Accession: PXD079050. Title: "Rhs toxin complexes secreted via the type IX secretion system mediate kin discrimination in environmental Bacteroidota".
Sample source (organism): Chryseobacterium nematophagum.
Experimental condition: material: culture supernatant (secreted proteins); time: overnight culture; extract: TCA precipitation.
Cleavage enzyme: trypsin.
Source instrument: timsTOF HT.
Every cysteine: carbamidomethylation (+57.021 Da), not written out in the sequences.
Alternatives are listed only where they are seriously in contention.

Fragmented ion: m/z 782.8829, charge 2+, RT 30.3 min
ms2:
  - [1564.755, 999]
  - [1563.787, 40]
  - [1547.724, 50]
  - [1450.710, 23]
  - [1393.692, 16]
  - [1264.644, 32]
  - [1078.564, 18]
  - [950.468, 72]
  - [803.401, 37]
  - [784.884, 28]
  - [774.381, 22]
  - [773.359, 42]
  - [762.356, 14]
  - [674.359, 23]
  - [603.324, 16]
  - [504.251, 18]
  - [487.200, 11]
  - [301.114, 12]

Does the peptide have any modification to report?
The answer is no.

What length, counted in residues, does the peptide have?
Its length is 14 residues.

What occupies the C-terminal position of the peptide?
That is arginine (R).

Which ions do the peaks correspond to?
ion	m/z
y5	504.251
y6	603.324
y7	674.359
y8	803.401
y9	950.468
y10	1078.564
y11	1264.644
y12	1393.692
y13	1450.710
b3	301.114
b6	762.356
p	1564.755

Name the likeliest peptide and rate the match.
NGEWKFEAVGSGQR (prob. 99%)

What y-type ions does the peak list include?
y5, y6, y7, y8, y9, y10, y11, y12 and y13.

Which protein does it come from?
TerD family protein (D1632_16020, A0A3M7LAJ8), residues 160 to 173 (shared; other genes: 1).